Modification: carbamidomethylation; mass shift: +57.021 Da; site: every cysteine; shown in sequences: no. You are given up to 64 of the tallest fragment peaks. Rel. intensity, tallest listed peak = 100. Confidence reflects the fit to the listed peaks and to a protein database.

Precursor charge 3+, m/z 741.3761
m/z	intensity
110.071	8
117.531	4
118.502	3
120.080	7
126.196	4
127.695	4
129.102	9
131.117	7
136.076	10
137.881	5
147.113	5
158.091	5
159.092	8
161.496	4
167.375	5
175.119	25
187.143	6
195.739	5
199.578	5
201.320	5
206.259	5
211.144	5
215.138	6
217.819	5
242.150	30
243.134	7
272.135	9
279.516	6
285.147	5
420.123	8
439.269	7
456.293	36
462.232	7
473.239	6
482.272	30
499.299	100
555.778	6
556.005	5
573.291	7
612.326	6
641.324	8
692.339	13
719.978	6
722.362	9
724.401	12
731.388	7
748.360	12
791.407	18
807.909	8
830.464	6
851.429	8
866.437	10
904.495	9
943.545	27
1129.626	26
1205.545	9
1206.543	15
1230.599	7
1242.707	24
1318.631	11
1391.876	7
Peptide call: VRDVYDINDDLIVMVATDR 90%
Modifications: none
Formula: C95H156N26O33S
Calculated mass: 2221.1049 Da
Backbone bonds with an ion: 7 of 18
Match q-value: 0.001
Protein match: Phosphoribosylaminoimidazole-succinocarboxamide synthase (purC, A0A2M8TSY7)
Location: 22-40
Residues the ladder does not order: V1-D6, I7-D10, M14-V15, A16-D18
Assignments: 175.119 is y1; 462.232 is y4; 692.339 is y6; 791.407 is y7; 904.495 is y8; 748.360 is b6; 1205.545 is b10; 1318.631 is b11; 158.091 is y1-NH3; 272.135 is y2-H2O; 1230.599 is y11-NH3; 120.080 is b2-NH3++; 136.076 is Y immonium

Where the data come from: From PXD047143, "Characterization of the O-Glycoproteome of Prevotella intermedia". Sampled organism(s): Prevotella intermedia ATCC 25611 = DSM 20706. Experimental condition: strain: ATCC 25611. The digestion used trypsin. Measurements were performed with Orbitrap Fusion Lumos as the instrument.